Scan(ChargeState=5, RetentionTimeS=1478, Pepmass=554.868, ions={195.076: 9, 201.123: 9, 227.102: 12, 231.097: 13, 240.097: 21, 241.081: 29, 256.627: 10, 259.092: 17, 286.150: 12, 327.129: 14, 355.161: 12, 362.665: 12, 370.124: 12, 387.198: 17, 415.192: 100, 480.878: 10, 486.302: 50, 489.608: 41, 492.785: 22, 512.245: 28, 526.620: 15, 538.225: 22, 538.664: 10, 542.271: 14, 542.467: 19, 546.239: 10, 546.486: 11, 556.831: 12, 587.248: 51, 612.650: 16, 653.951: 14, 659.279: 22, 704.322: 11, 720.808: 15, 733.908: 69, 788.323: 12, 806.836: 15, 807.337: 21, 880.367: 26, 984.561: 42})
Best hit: REEPM(ox)EEEEEPEQKPC(cam)LKPTLR
ID confidence: high, 90%
Molecular formula: C115H188N32O43S2 | Matched intensity: 59% | Bonds covered: 9 of 21 | Protein: RNA-binding protein 25 (RBM25, P49756) | Measured neutral mass: 2769.304 Da
Ion assignments:
internal-EP	227.102
internal-EE-CO	231.097
internal-EE-H2O	241.081
b4 2+	256.627
internal-EE	259.092
b2	286.150
internal-PEQ	355.161
a3	387.198
b3	415.192
y4	486.302
y12 3+	489.608
y8 2+	492.785
b4	512.245
y9 2+	556.831
b5	659.279
y12 2+	733.908
b6	788.323
y8	984.561

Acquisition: The origin of the sample is Homo sapiens. Recorded for this sample: strain: LoVo. Digestion: trypsin. The experiment used HCD for fragmentation.